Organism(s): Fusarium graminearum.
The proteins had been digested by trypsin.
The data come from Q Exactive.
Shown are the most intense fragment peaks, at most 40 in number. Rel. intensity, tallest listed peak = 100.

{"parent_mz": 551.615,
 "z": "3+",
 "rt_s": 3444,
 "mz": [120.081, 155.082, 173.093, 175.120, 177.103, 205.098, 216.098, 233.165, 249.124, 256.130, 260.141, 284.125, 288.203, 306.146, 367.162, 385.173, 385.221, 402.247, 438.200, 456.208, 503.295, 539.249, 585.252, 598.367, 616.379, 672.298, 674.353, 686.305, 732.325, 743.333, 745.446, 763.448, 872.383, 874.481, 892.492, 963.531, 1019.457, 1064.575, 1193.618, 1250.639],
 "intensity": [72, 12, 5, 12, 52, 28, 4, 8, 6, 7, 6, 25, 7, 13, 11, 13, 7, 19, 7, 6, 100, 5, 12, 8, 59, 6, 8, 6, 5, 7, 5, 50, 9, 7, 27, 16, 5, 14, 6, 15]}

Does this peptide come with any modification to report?
No, none to report.

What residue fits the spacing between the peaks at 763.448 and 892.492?
The peaks are 129.044 apart, matching glutamate (E) with residue mass 129.043.

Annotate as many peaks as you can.
- 175.120: y1 +R
- 288.203: y2 +L
- 402.247: y3 +N
- 503.295: y4 +T
- 616.379: y5 +L
- 763.448: y6 +F
- 892.492: y7 +E
- 963.531: y8 +A
- 1064.575: y9 +T
- 1193.618: y10 +E
- 1250.639: y11 +G
- 674.353: y12 2+ +P
- 205.098: b2 +GF
- 306.146: b3 +T
- 385.221: y3-NH3
- 598.367: y5-H2O
- 874.481: y7-H2O
- 672.298: b7-H2O
- 743.333: b8-H2O
- 872.383: b9-H2O
- 1019.457: b10-H2O
- 177.103: a2
- 155.082: PG internal
- 173.093: TA internal
- 216.098: TN internal
- 249.124: FT internal
- 256.130: TPG internal
- 284.125: PGE internal
- 385.173: TPGE internal
- 456.208: PGETA internal
- 585.252: PGETAE internal
- 120.081: imm(F)

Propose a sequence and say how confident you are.
#1 GFTPGETAEFLTNLR	near certain, 99%

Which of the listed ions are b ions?
b2 and b3.

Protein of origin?
Methylglutaconyl-CoA hydratase (FUG_LOCUS356046, A0A4E9EBS7, Gibberella zeae), residues 123 to 137.

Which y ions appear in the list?
y1, y2, y3, y4, y5, y6, y7, y8, y9, y10, y11 and y12.